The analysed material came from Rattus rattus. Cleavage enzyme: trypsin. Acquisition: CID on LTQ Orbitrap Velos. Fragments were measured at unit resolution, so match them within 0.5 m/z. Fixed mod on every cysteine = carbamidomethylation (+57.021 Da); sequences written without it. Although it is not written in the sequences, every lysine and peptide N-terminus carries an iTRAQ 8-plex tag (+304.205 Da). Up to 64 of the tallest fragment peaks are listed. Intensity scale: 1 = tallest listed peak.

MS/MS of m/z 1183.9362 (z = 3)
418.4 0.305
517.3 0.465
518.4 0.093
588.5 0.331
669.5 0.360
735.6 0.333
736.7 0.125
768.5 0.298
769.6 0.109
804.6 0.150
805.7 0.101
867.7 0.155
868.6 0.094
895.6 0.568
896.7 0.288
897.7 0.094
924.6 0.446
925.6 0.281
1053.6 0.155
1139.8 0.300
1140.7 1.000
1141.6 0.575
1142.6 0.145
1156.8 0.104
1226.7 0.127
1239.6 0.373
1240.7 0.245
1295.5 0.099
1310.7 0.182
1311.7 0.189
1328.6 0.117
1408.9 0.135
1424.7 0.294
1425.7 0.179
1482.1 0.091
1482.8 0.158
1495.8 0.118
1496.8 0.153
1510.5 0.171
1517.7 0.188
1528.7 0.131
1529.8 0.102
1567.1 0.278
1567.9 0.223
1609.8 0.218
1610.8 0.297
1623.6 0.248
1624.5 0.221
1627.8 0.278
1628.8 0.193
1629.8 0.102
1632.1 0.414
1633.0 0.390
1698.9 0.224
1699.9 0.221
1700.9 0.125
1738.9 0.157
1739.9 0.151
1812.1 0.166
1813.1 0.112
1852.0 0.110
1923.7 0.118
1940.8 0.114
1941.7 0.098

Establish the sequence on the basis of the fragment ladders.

Precursor m/z 1183.9362 at 3+ works out to 3548.787 Da neutral mass.

Reading from the C-terminal end, the y series starts at water plus a proton (19.018):
y 669.5: +650.5 = an unassigned stretch
y 768.5: +99.0 = V
y 867.7: +99.2 = V
y 924.6: +56.9 = G
y 1053.6: +129.0 = E
y 1140.7: +87.1 = S
y 1239.6: +98.9 = V
y 1310.7: +71.1 = A
y 1424.7: +114.0 = N
y 1495.8: +71.1 = A
y 1609.8: +114.0 = N
y 1738.9: +129.1 = E
y 1852.0: +113.1 = L/I
Delta (MH+ - last y): 1697.8 = an unassigned stretch

b ions, from the N-terminus, starting at a proton (1.007):
b1 418.4: +417.4 = L/I with the terminal +304.21
b2 517.3: +98.9 = V
b3 588.5: +71.2 = A
b4 735.6: +147.1 = F
b5 895.6: +160.0 = C(+57.02)
b7 1139.8: +244.2 = possibly D + E, or F + P, or L/I + M, or M(+15.99) + P
b8 1226.7: +86.9 = S
b 1627.8: +401.1 = an unassigned stretch
b 1698.9: +71.1 = A
b 1812.1: +113.2 = L/I

These singly charged ions give only part of the sequence: LVAFC<gap 244.2>S<gap 401.1>ALENANAVSEGVV<gap 650.5>. Any L could be I.

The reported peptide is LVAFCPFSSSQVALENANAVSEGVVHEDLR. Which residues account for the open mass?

PF weighs 244.121, for the gap of 244.2.
SSQV weighs 401.191, for the gap of 401.1.
HEDLR weighs 650.314, for the gap of 650.5.
Total: 3548.788 Da calculated, 3548.787 Da from the precursor.

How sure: 99%
Annotated peaks: 1140.7: y(10); 1141.6: y(10) 13C; 895.6: b(5); 517.3: b(2); 924.6: y(8); 1632.1: b(28)^2; 1239.6: y(11); 669.5: y(5); 735.6: b(4); 588.5: b(3); 418.4: b(1); 1139.8: b(7); 768.5: y(6); 1424.7: y(13); 896.7: b(5) 13C; 925.6: y(8) 13C; 1627.8: b(12); 1567.1: y(29)^2; 1240.7: y(11) 13C; 1698.9: b(13); 1699.9: b(13) 13C; 1609.8: y(15); 1628.8: b(12) 13C; 1517.7: y(28)^2; 1310.7: y(12); 1425.7: y(13) 13C; 1812.1: b(14); 1738.9: y(16); 867.7: y(7); 1053.6: y(9); 1739.9: y(16) 13C; 804.6: y(23)^3; 1226.7: b(8); 736.7: b(4) 13C; 1495.8: y(14); 1328.6: y(25)^2; 1813.1: b(14) 13C; 1852.0: y(17); 769.6: y(6) 13C; 868.6: y(7) 13C; 518.4: b(2) 13C; 1482.1: y(27)^2